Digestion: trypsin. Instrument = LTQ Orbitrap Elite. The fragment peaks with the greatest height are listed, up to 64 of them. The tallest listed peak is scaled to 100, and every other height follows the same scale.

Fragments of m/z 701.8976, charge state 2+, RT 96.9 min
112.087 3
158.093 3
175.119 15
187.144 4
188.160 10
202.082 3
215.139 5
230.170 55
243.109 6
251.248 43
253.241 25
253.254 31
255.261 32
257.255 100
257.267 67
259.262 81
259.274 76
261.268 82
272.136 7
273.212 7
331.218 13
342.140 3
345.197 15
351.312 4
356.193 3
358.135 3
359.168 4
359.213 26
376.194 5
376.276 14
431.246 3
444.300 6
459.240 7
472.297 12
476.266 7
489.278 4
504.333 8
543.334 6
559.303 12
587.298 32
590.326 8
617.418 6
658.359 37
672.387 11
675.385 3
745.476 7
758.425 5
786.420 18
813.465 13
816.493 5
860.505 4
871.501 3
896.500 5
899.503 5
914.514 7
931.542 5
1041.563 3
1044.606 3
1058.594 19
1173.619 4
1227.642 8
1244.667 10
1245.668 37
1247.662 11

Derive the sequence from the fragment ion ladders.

The precursor m/z of 701.8976 at charge 2+ translates to a neutral mass of 1401.781 Da.

y series read C-terminus first; origin at water plus a proton (19.018):
y1 175.119: +156.101 = R
y3 376.194: +201.075 = a gap that could be N + S
y4 489.278: +113.084 = L/I
y5 590.326: +101.048 = T
y7 816.493: +226.167 = a mass that would fit L/I + L/I
y9 1058.594: +242.101 = a gap that could be N + Q
MH+ exceeds the last y ion by 344.19, corresponding to D with the terminal +229.16

b ions, from the N-terminus, starting at a proton (1.007):
b1 345.197: +344.190 = D with the terminal +229.16
b2 459.240: +114.043 = N
b3 587.298: +128.058 = Q
b5 813.465: +226.167 = a mass that would fit L/I + L/I
b6 914.514: +101.049 = T

The steps fix [+229.1629]-DNQ(226.167 Da)TL(201.075 Da)R, where a mass stands for residues that they leave open. Read L as L or I.

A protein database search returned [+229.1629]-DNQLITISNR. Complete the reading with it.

LI weighs 226.168, for the gap of 226.167.
SN weighs 201.075, for the gap of 201.075.
Whole peptide: calculated 1401.778 Da, measured 1401.781.

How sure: high, 99%
Peak annotations: 230.170 cleaved tag, 587.298 b3+, 1058.594 y9+, 345.197 b1+, 175.119 y1+, 813.465 b5+, 559.303 a3+, 590.326 y5+, 459.240 b2+, 272.136 y2-NH3+, 914.514 b6+, 896.500 b6-H2O+, 816.493 y7+, 376.194 y3+, 359.168 y3-NH3+, 489.278 y4+, 158.093 y1-NH3+, 431.246 a2+, 112.087 R-NH3 immonium, 1041.563 y9-NH3+
Likely interfering peptide: [+229.1629]-ELADQLQK[+229.1629] [z=2] - 376.276 y1+, 472.297 b2+, 504.333 y2+, 543.334 b3+, 617.418 y3+, 658.359 b4+, 745.476 y4+, 786.420 b5+, 860.505 y5+, 899.503 b6+, 931.542 y6+